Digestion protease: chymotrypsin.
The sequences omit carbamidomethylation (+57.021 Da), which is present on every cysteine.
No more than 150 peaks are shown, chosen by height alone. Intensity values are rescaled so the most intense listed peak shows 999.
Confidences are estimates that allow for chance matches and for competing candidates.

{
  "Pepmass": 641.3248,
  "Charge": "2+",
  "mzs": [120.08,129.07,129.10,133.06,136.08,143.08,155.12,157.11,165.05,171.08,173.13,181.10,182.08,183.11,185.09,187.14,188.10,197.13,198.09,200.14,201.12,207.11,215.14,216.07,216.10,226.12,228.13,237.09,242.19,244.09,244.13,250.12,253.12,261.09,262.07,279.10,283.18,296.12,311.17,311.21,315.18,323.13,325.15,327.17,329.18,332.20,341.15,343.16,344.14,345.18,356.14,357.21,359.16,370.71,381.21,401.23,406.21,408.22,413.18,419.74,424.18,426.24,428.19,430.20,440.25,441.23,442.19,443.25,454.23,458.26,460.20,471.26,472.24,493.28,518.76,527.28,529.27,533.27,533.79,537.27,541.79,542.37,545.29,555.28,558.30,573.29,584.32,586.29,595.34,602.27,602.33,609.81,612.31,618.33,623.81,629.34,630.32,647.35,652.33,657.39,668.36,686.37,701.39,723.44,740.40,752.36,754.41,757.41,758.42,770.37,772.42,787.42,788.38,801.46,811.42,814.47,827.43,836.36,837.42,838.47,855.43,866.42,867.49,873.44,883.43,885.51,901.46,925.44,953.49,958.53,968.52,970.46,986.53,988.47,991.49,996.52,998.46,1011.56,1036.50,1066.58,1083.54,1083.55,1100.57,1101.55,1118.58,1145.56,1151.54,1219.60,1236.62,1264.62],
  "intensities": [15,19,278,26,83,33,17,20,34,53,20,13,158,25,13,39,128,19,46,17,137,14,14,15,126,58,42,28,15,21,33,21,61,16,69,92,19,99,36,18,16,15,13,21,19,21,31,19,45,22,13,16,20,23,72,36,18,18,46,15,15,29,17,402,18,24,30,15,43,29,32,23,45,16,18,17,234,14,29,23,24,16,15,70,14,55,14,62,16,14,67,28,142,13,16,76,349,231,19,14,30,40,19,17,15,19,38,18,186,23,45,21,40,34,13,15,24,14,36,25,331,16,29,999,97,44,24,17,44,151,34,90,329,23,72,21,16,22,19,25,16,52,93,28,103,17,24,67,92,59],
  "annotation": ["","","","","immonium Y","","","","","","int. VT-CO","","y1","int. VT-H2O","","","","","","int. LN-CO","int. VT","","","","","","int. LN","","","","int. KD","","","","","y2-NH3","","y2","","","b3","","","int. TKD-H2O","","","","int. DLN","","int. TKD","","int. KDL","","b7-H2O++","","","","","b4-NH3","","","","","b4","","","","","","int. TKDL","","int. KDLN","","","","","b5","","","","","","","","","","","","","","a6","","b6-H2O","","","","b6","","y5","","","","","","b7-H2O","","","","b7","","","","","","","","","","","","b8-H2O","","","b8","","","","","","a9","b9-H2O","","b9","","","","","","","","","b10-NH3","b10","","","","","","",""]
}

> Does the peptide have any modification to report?
No modification to report.

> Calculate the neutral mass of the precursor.
Result 1280.635 Da; calc: (m/z − 1.00728) × 2.

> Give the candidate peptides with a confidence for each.
1. RSADVTKDLNY, probability 0.99

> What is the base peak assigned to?
That peak, m/z 873.44, is b8: the first 8 residues (RSADVTKD), charge 1+.

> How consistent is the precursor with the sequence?
Referenced to the computed m/z of 641.3253, the error is -0.8 ppm.

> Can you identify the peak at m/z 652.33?
The signal at m/z 652.33 is annotated y5: the last 5 residues (KDLNY), charge 1+.